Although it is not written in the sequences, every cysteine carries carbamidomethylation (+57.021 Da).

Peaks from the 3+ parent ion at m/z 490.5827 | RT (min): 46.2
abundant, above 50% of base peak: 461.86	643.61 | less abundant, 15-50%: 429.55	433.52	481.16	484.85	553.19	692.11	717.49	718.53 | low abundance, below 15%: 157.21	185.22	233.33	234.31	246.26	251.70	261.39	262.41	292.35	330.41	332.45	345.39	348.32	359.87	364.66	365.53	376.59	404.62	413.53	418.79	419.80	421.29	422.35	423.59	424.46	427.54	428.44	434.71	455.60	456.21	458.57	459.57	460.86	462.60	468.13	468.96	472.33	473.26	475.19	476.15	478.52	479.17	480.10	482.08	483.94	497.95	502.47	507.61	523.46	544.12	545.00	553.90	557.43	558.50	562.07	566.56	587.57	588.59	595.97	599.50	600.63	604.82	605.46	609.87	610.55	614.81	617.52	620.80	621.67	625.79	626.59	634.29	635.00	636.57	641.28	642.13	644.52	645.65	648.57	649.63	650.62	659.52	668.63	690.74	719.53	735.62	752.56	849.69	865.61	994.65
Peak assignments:
* 261.39 = y2
* 605.46 = y5
* 718.53 = y6
* 752.56 = b6
* 865.61 = b7
* 433.52 = b7²⁺
* 719.53 = y6 iso1
Peptide call: [-17.0265]-QNEFLHLKDTNK
Conf.: fairly confident, 85%
Chemical formula: C65H100N18O21; Calculated mass: 1468.7310 Da; Precursor error: -3.2 ppm; Explained intensity: 10%; Cleavages seen: 3 of 11; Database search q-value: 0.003; Source protein: Fibrous sheath-interacting protein 2 (FSIP2, Q5CZC0); Residues: 839-850; Species: Homo sapiens; Order not shown by the fragments: Q1-H6, K8-T10, N11-K12

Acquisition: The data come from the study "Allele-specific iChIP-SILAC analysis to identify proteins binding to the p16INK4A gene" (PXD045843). The analysed material came from Homo sapiens. Sample conditions: strain: HCT116; material: cells; treatment: anti-FLAG immunoprecipitation (iChIP of p16INK4A locus). The protease used was trypsin. Spectra were recorded on LTQ Orbitrap Velos using CID fragmentation. Fragment m/z values are accurate only to about 0.5.